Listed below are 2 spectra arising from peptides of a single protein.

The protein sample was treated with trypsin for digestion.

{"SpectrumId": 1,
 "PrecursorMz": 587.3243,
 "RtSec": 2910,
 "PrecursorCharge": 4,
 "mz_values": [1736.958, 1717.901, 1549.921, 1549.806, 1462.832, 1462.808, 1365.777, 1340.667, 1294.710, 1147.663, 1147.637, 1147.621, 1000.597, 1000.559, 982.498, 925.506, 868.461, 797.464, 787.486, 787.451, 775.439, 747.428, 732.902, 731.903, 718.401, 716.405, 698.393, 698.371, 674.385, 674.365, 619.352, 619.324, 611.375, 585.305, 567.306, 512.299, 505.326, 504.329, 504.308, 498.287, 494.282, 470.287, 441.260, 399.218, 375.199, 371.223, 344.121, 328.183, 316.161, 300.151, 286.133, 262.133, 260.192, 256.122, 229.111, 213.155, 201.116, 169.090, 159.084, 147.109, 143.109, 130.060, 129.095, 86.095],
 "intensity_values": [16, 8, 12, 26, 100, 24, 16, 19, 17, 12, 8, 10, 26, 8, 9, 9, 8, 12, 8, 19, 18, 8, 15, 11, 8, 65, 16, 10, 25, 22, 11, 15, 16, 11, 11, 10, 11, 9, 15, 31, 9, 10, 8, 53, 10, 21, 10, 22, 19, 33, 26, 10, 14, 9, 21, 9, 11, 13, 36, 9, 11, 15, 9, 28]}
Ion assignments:
* 86.095 = immonium L/I
* 260.192 = y2
* 399.218 = b4
* 498.287 = b5
* 504.329 = y4
* 611.375 = b6
* 619.324 = int PAFFGV
* 619.352 = y5
* 716.405 = y6
* 731.903 = y13²⁺
* 775.439 = y14²⁺
* 797.464 = b7
* 868.461 = y15²⁺
* 1000.597 = y9
* 1147.663 = y10
* 1294.710 = y11
* 1365.777 = y12
* 1462.808 = y13
* 1717.901 = y15-H2O
Candidate sequences:
#1 VADLVLWSPAFFGVKPN(deam)MIIK: 98%

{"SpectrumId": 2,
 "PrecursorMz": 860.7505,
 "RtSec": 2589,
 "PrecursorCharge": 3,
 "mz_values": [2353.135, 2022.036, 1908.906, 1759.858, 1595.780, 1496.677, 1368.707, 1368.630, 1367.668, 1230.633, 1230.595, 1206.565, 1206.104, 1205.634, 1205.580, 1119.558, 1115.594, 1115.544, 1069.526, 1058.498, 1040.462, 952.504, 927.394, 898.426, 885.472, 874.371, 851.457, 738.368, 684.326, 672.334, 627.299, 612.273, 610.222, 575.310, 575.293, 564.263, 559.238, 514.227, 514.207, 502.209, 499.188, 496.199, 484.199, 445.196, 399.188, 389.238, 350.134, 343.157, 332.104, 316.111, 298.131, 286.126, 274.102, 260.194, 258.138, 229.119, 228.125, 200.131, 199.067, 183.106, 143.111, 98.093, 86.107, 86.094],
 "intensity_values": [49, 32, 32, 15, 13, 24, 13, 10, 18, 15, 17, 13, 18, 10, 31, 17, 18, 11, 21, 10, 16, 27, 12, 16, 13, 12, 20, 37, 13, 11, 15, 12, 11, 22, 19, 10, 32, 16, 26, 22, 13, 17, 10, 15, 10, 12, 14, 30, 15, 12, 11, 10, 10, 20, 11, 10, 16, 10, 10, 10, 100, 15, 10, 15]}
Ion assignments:
* 86.094 = immonium L/I
* 229.119 = int DL
* 260.194 = y2
* 274.102 = int GDT
* 343.157 = b3
* 350.134 = int YGE
* 389.238 = y3
* 445.196 = int DTDL
* 559.238 = b5
* 575.310 = y5
* 684.326 = y11²⁺
* 738.368 = y6
* 851.457 = y7
* 898.426 = y15²⁺
* 952.504 = y8
* 1115.544 = y9
* 1119.558 = y19²⁺
* 1205.580 = y21²⁺
* 1230.595 = y10
* 1367.668 = y11
* 1496.677 = y12
* 1595.780 = y13
* 1908.906 = y16
* 2022.036 = y17
* 2353.135 = y20
Candidate sequences:
#1 (cam)-LGDTDLIAEVEHDYTIYGEELK: 85%

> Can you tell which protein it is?
Urease subunit beta (ureB, P69996, Helicobacter pylori).

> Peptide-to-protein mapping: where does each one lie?
LGDTDLIAEVEHDYTIYGEELK (23-44), VADLVLWSPAFFGVKPNMIIK (431-451).

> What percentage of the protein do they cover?
43 of 569 amino acid residues (8%).